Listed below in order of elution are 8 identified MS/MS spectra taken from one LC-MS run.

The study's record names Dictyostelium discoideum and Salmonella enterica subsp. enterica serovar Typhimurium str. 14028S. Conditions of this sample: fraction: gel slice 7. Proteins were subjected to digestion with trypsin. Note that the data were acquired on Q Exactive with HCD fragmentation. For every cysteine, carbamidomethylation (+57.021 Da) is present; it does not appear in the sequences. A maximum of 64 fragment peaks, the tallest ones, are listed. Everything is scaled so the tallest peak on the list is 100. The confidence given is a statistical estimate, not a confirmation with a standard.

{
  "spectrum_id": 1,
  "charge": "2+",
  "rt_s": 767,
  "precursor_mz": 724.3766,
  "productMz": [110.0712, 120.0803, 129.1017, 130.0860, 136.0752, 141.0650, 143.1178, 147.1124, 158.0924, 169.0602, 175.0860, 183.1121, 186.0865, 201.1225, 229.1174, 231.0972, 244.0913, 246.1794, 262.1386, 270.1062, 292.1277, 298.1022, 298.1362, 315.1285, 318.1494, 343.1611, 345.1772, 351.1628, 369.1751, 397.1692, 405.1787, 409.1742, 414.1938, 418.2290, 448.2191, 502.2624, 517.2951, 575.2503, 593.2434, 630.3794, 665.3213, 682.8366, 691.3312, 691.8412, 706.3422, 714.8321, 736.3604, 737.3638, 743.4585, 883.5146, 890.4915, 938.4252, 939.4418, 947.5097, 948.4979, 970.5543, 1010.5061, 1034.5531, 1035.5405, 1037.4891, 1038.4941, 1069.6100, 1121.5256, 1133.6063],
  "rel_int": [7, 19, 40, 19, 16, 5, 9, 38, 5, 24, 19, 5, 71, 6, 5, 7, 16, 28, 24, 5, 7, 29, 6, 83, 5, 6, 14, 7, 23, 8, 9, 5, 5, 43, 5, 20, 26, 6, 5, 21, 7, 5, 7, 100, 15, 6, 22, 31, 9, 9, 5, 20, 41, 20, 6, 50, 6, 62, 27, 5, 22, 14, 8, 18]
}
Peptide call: ANEVSGM(+15.99)ILVGDVK
How sure: near certain, 99%
Assignments:
y1-H2O	129.1017
y1-NH3	130.0860
y1	147.1124
a2	158.0924
b2-NH3	169.0602
b2	186.0865
int. EV-CO	201.1225
int. EV	229.1174
int. NE	244.0913
y2	246.1794
b3-NH3	298.1022
b3	315.1285
int. NEV	343.1611
b4-NH3	397.1692
int. SGM(+15.99)I	405.1787
b4	414.1938
y4	418.2290
y5	517.2951
y6	630.3794
y7	743.4585
y9-CH4SO	883.5146
y8	890.4915
y9	947.5097
y10-CH4SO	970.5543
y10	1034.5531
y11	1133.6063

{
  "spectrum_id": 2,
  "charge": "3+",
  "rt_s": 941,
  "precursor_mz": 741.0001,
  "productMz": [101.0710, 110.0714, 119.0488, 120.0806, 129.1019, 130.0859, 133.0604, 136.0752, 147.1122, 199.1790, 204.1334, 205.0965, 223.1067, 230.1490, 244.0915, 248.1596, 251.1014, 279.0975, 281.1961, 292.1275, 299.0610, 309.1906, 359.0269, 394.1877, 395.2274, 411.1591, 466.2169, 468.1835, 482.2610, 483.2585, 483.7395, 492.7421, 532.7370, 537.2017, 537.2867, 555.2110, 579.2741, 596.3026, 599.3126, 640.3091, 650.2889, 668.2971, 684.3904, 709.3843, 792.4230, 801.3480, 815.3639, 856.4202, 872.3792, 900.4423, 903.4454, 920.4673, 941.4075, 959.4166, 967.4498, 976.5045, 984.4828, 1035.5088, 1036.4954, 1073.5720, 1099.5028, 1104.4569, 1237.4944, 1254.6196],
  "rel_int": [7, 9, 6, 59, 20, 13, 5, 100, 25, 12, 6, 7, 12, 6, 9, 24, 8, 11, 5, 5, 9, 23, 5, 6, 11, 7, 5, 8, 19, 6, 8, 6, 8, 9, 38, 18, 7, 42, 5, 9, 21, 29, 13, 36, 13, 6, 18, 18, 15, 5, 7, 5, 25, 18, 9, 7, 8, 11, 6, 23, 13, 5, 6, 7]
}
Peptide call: ADSHGSIFGSYDQM(+15.99)INSFTK
How sure: near certain, 99%
Assignments:
imm(Q)	101.0710
imm(H)	110.0714
imm(F)	120.0806
y1-H2O	129.1019
y1-NH3	130.0859
imm(Y)	136.0752
y1	147.1122
int. FG	205.0965
int. SY-CO	223.1067
y2-H2O	230.1490
int. DQ	244.0915
y2	248.1596
int. SY	251.1014
int. YD	279.0975
int. FGS	292.1275
y3	395.2274
b4	411.1591
b5	468.1835
y4	482.2610
y8-H2O++	483.7395
y8++	492.7421
b6-H2O	537.2017
b6	555.2110
y5-NH3	579.2741
y5	596.3026
b7-H2O	650.2889
b7	668.2971
y6	709.3843
y7-CH4SO	792.4230
b8	815.3639
y7	856.4202
b9	872.3792
b10-H2O	941.4075
b10	959.4166
y8-NH3	967.4498
y8	984.4828
y9-CH4SO	1035.5088
y9	1099.5028

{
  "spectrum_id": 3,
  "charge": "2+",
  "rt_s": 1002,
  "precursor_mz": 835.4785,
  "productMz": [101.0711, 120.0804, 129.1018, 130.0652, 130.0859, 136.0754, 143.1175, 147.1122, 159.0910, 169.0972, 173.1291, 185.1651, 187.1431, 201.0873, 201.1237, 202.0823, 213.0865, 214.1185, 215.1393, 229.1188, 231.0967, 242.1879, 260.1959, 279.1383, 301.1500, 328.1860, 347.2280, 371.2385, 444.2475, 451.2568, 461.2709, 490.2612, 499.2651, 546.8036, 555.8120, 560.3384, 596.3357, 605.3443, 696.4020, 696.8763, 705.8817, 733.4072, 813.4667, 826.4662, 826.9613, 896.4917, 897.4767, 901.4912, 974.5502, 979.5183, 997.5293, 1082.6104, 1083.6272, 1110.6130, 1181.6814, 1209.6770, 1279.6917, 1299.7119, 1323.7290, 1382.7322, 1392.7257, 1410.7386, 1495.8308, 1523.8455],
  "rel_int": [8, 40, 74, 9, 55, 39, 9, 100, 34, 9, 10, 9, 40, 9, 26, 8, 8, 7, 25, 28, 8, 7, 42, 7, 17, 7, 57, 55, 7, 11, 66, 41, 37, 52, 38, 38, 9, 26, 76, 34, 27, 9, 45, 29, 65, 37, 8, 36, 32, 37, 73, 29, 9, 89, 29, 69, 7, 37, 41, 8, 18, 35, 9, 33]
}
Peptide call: TIRPIDAETIVNSLK
How sure: near certain, 99%
Assignments:
y1-H2O	129.1018
y1-NH3	130.0859
y1	147.1122
int. SL-CO	173.1291
a2	187.1431
int. AE	201.0873
int. SL	201.1237
int. NS	202.0823
int. ET-H2O	213.0865
int. VN	214.1185
b2	215.1393
int. ID	229.1188
int. ET	231.0967
y2-H2O	242.1879
y2	260.1959
int. VNS	301.1500
y3	347.2280
b3	371.2385
y4-NH3	444.2475
y4	461.2709
b9-H2O++	490.2612
b9++	499.2651
b10-H2O++	546.8036
b10++	555.8120
y5	560.3384
b11-H2O++	596.3357
b11++	605.3443
b6	696.4020
b13-H2O++	696.8763
b13++	705.8817
precursor-H2O++	826.4662
precursor-NH3++	826.9613
b8	896.4917
y9	974.5502
b9-H2O	979.5183
b9	997.5293
b10	1110.6130
a11	1181.6814
b11	1209.6770
y12	1299.7119
b12	1323.7290
b14	1523.8455

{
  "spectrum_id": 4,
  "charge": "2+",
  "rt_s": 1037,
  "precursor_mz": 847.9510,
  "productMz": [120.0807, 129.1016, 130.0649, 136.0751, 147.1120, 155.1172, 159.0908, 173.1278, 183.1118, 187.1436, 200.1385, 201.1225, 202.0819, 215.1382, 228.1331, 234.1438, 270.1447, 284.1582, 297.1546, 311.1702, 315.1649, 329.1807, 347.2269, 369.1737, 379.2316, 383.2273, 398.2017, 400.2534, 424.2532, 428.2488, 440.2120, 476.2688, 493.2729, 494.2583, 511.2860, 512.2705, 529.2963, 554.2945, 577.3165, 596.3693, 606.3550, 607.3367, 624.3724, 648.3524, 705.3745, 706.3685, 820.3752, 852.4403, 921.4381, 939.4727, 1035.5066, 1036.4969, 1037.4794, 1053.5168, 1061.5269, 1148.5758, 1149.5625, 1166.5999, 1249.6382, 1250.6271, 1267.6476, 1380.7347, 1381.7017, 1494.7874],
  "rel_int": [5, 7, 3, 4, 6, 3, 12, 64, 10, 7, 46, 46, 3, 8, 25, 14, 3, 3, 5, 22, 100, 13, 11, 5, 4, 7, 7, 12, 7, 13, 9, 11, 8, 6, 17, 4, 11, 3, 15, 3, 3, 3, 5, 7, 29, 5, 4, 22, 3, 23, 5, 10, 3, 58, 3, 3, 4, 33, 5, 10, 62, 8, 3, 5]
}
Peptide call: SINITINSFGATELSK
How sure: near certain, 99%
Assignments:
imm(F)	120.0807
y1-H2O	129.1016
y1	147.1120
a2	173.1278
b2-H2O	183.1118
int. IT-CO	187.1436
int. IN-CO	200.1385
b2	201.1225
int. NS	202.0819
int. IT	215.1382
int. IN	228.1331
y2	234.1438
b3-H2O	297.1546
int. NIT-H2O	311.1702
b3	315.1649
int. NIT	329.1807
y3	347.2269
a4	400.2534
b4	428.2488
y4	476.2688
b5-H2O	511.2860
b5-NH3	512.2705
b5	529.2963
y5	577.3165
b6-H2O	624.3724
y6	648.3524
y7	705.3745
y8	852.4403
y9	939.4727
y10-H2O	1035.5066
y10-NH3	1036.4969
y10	1053.5168
y11	1166.5999
y12-H2O	1249.6382
y12-NH3	1250.6271
y12	1267.6476
y13	1380.7347

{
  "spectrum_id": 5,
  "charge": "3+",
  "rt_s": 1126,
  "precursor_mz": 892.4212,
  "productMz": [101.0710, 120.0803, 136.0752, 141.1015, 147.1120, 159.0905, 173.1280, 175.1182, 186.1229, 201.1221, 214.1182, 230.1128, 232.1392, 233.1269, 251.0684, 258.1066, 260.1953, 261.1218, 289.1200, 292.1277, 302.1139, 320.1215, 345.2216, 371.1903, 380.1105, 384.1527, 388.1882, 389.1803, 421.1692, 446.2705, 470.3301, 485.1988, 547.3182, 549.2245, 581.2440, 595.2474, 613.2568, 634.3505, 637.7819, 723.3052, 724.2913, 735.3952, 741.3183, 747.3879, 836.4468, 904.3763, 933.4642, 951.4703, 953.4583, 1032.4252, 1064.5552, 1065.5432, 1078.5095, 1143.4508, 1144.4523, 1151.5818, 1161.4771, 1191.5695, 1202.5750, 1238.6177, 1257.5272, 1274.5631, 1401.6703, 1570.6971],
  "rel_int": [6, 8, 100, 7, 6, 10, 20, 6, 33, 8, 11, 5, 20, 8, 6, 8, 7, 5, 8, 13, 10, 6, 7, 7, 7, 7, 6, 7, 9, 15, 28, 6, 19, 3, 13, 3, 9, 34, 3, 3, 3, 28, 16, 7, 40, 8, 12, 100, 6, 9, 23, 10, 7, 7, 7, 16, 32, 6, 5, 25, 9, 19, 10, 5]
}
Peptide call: YGYTQQYQEIYSSIDTTSTTIGR
How sure: near certain, 99%
Assignments:
imm(Q)	101.0710
imm(Y)	136.0752
int. SI-CO	173.1280
y1	175.1182
int. SI	201.1221
int. TQ	230.1128
y2	232.1392
int. QE	258.1066
int. QY	292.1277
y3	345.2216
int. QEI	371.1903
b3	384.1527
int. YQE	421.1692
y4	446.2705
b4	485.1988
y5	547.3182
int. QYQE	549.2245
b5-H2O	595.2474
b5	613.2568
y6	634.3505
b6-H2O	723.3052
b6-NH3	724.2913
y7	735.3952
b6	741.3183
y8	836.4468
b7	904.3763
y9-H2O	933.4642
y9	951.4703
b8	1032.4252
y10	1064.5552
b9-NH3	1144.4523
y11	1151.5818
b9	1161.4771
y12	1238.6177
b10-NH3	1257.5272
b10	1274.5631
y13	1401.6703

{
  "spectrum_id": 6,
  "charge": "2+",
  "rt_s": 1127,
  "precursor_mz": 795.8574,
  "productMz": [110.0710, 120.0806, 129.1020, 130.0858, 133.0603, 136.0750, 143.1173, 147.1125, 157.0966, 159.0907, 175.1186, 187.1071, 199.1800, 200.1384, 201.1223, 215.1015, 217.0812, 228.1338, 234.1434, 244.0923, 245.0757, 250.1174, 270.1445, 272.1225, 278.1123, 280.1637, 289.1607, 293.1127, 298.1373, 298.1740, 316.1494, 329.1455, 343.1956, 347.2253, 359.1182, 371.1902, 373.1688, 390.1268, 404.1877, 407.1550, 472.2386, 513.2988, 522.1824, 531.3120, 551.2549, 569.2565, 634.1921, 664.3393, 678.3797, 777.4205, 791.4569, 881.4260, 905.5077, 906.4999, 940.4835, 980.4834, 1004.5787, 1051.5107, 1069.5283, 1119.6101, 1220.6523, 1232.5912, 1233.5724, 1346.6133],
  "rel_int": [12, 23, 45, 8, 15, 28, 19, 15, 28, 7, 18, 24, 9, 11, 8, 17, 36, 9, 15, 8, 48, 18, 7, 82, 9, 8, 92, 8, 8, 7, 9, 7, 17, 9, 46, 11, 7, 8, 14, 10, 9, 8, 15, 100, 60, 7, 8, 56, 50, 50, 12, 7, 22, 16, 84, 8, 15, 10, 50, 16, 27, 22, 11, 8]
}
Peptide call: DENYEYLIFDNR
How sure: near certain, 99%
Assignments:
imm(F)	120.0806
imm(Y)	136.0750
y1	175.1186
a2	217.0812
int. EN	244.0923
b2	245.0757
int. NY-CO	250.1174
int. NY	278.1123
y2	289.1607
int. YE	293.1127
b3	359.1182
y3	404.1877
int. ENY	407.1550
b4	522.1824
y4	551.2549
int. YEYL	569.2565
b5-NH3	634.1921
y5	664.3393
y6	777.4205
y7	940.4835
y8-H2O	1051.5107
y8	1069.5283
y9	1232.5912

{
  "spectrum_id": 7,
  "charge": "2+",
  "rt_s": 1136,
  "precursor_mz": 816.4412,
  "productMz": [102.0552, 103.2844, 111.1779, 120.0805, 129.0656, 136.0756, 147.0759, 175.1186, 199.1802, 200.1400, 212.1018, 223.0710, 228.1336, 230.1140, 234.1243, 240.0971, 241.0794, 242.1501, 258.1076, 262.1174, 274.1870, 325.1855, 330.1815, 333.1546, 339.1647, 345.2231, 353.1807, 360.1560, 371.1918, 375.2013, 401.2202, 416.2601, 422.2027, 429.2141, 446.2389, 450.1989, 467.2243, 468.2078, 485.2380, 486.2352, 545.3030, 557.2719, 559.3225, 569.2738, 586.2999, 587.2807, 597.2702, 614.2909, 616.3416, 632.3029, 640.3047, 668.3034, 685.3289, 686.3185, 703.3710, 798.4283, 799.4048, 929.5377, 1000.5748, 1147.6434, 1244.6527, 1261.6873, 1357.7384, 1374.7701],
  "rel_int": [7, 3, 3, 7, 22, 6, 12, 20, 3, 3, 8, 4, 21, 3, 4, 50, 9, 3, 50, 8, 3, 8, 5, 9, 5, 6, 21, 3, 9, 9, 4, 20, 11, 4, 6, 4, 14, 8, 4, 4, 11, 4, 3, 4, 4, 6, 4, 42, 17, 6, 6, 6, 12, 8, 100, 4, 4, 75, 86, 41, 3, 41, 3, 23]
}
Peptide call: EQLNFALISAEAAVR
How sure: near certain, 99%
Assignments:
a1	102.0552
imm(F)	120.0805
y1	175.1186
int. LN-CO	200.1400
int. LN	228.1336
a2	230.1140
int. NF-CO	234.1243
b2-H2O	240.0971
b2-NH3	241.0794
int. QL	242.1501
b2	258.1076
int. NF	262.1174
y2	274.1870
int. NFA	333.1546
y3	345.2231
b3-H2O	353.1807
b3	371.1918
int. LNF	375.2013
y4	416.2601
int. LNFA	446.2389
b4-H2O	467.2243
b4-NH3	468.2078
b4	485.2380
y5	545.3030
b5-H2O	614.2909
y6	616.3416
b5	632.3029
b6-H2O	685.3289
b6-NH3	686.3185
y7	703.3710
y9	929.5377
y10	1000.5748
y11	1147.6434
y12-NH3	1244.6527
y12	1261.6873
y13-NH3	1357.7384
y13	1374.7701

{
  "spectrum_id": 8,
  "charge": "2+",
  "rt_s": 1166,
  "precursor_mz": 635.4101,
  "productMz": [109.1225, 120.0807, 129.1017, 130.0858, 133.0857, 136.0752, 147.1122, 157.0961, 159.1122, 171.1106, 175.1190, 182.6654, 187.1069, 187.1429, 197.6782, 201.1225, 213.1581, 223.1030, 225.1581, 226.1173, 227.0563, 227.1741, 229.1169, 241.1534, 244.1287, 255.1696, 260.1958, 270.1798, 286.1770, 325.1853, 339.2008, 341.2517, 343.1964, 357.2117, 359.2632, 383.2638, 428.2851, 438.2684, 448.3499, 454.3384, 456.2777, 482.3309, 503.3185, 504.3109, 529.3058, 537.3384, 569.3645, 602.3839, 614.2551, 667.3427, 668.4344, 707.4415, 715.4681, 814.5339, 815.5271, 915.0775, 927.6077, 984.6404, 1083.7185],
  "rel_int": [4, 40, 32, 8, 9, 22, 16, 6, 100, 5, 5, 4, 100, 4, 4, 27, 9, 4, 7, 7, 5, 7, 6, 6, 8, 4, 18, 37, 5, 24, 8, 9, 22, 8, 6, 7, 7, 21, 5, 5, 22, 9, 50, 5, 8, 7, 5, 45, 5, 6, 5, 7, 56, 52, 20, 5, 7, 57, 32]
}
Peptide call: SVVGLVLVGSVIK
How sure: near certain, 99%
Assignments:
y1-H2O	129.1017
y1-NH3	130.0858
y1	147.1122
int. VG	157.0961
a2	159.1122
int. GL	171.1106
b2	187.1069
int. LV	213.1581
int. VGS-H2O	226.1173
int. VGS	244.1287
y2	260.1958
int. VGL	270.1798
b3	286.1770
b4-H2O	325.1853
y3-H2O	341.2517
b4	343.1964
int. LVGS	357.2117
y3	359.2632
int. GLVL	383.2638
y4-H2O	428.2851
b5-H2O	438.2684
b5	456.2777
y5	503.3185
b6-H2O	537.3384
y6	602.3839
b7	668.4344
y7	715.4681
y8	814.5339
y10	984.6404
y11	1083.7185